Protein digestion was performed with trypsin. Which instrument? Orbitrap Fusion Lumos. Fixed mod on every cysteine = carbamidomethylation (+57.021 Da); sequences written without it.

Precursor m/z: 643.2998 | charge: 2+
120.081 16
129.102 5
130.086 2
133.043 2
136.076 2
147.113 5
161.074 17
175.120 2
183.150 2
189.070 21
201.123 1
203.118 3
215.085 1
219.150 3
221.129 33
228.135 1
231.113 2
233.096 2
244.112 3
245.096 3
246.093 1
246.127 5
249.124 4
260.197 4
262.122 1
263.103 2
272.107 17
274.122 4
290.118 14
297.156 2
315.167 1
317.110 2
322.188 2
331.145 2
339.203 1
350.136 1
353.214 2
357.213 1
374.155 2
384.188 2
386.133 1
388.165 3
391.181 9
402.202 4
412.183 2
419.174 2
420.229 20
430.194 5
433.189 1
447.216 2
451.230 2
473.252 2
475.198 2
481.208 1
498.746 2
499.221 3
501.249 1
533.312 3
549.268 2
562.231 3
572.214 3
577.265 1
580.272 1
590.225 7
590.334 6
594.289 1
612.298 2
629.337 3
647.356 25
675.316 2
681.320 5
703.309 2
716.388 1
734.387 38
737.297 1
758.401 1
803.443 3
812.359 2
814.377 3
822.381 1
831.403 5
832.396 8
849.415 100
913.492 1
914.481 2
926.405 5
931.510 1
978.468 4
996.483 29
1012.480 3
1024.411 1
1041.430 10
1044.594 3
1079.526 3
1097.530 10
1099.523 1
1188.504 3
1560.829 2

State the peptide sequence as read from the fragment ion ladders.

A neutral mass of 1284.585 Da follows from the precursor at m/z 643.2998 with charge 2+.

y ladder (C-terminus first), start = water + proton (19.018):
y1 147.113: +128.095 = K
y2 260.197: +113.084 = L/I
y3 420.229: +160.032 = C(+57.02)
y4 533.312: +113.083 = L/I
y5 590.334: +57.022 = G
y6 647.356: +57.022 = G
y7 734.387: +87.031 = S
y8 849.415: +115.028 = possibly D
y9 996.483: +147.068 = F
y10 1097.530: +101.047 = T
Step from the last y ion to MH+: 188.06 = a gap consistent with G + M, or S + T

b ions, from the N-terminus, starting at a proton (1.007):
b2 189.070: +188.063 = a gap consistent with G + M, or S + T
b3 290.118: +101.048 = T

These steps get as far as [gap 188.063]TF[gap 115.028]SGGLCLK, leaving the gaps open. Any L could be I.

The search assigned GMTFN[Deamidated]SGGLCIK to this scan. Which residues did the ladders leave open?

Gap 188.063 -> GM (188.062)
Gap 115.028 -> N[Deamidated] (115.027)
Total: 1284.584 Da calculated, 1284.585 Da from the precursor.

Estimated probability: 0.99
Ions assigned:
147.113,y(1)
260.197,y(2)
420.229,y(3)
533.312,y(4)
590.334,y(5)
647.356,y(6)
734.387,y(7)
849.415,y(8)
996.483,y(9)
498.746,y(9)++
1097.530,y(10)
549.268,y(10)++
189.070,b(2)
290.118,b(3)
129.102,y(1)-H2O
130.086,y(1)-NH3
831.403,y(8)-H2O
978.468,y(9)-H2O
1079.526,y(10)-H2O
272.107,b(3)-H2O
419.174,b(4)-H2O
161.074,a(2)
262.122,a(3)
215.085,MT-H2O internal
221.129,TF-CO internal
228.135,GGL internal
231.113,TF-H2O internal
233.096,MT internal
246.127,LC-CO internal
249.124,TF internal
263.103,FN[Deamidated] internal
274.122,LC internal
315.167,SGGL internal
317.110,N[Deamidated]SGG internal
331.145,GLC internal
350.136,FN[Deamidated]S internal
388.165,GGLC internal
120.081,imm(F)
133.043,imm(C(cam))